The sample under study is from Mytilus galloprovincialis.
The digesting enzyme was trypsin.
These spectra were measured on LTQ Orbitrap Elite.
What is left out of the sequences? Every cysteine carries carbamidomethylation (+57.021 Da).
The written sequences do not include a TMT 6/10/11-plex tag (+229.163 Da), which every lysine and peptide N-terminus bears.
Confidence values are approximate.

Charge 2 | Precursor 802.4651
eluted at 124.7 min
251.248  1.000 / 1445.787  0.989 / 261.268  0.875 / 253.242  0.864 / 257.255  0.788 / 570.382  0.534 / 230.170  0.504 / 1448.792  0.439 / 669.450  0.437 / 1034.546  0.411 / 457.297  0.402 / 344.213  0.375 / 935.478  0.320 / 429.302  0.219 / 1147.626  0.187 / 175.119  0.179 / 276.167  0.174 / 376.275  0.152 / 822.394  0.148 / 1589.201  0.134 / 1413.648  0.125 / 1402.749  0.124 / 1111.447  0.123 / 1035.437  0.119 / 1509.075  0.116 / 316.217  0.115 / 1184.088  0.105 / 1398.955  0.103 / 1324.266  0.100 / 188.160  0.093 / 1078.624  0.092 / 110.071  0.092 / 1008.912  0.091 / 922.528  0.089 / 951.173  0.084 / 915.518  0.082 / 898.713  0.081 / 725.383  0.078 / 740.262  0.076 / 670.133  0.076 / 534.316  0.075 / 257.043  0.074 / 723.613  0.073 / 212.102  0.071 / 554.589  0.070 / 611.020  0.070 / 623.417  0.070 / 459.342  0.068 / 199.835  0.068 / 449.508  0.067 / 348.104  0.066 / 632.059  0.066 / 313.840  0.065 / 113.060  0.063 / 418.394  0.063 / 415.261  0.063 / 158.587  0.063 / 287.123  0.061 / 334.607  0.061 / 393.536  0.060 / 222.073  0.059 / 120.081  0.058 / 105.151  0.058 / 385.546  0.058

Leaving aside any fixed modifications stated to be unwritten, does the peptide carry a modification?
No, none to report.

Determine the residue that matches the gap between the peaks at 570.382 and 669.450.
With a residue mass of 99.068, valine (V) matches the gap of 99.068.

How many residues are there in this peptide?
13 residues long.

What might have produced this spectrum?
NLLVIGTTGTETR
Match confidence: very strong, 99%

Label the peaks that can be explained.
175.119 is y1, 230.170 is cleaved tag, 276.167 is y2, 316.217 is a1, 344.213 is b1, 429.302 is a2, 457.297 is b2, 570.382 is b3, 669.450 is b4, 822.394 is y8, 935.478 is y9, 1034.546 is y10, 1147.626 is y11

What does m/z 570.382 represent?
The peak at m/z 570.382 is the ion b3, which here means the first 3 residues (NLL), charge 1+.

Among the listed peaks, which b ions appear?
b1, b2, b3 and b4.